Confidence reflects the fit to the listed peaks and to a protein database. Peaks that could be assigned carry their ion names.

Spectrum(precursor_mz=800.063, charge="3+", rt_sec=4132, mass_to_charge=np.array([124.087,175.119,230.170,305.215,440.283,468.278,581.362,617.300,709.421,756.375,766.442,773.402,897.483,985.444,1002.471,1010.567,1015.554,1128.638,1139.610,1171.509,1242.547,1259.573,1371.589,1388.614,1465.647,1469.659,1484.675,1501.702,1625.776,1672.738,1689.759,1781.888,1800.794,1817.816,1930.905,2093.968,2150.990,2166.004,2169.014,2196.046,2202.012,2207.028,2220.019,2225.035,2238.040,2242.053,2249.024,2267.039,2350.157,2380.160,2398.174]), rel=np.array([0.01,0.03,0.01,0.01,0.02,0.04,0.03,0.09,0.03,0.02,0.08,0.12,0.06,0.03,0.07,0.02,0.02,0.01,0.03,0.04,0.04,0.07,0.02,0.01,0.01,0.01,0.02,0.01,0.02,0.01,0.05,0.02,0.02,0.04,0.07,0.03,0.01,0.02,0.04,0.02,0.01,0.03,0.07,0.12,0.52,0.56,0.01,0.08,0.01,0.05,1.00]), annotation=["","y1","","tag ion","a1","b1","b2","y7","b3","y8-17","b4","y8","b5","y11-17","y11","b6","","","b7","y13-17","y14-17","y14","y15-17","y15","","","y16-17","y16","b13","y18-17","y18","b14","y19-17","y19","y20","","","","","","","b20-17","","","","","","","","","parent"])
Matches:
* [TMTpro]-YLQGMLEAGEGGDRPGSGGSR (prob. 99%)
Elemental formula: C93[13C]7H161N29[15N]2O35S | Intensity explained: 57% | Bond coverage: 11 of 20 | Neutral mass: 2397.167 Da | Order not fixed by the main ion series: A8-E10, G11-D13, P15-S20

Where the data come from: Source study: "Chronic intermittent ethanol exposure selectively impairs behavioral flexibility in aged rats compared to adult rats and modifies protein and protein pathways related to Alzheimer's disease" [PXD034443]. In terms of species, the sample is from Rattus norvegicus. Recorded for this sample: material: hippocampus; time: young adult (8 weeks old at start); tmt mix: ethanol gavage and water gavage rats; fraction: 1. Enzyme used for proteolysis: trypsin. Recorded on Q Exactive HF.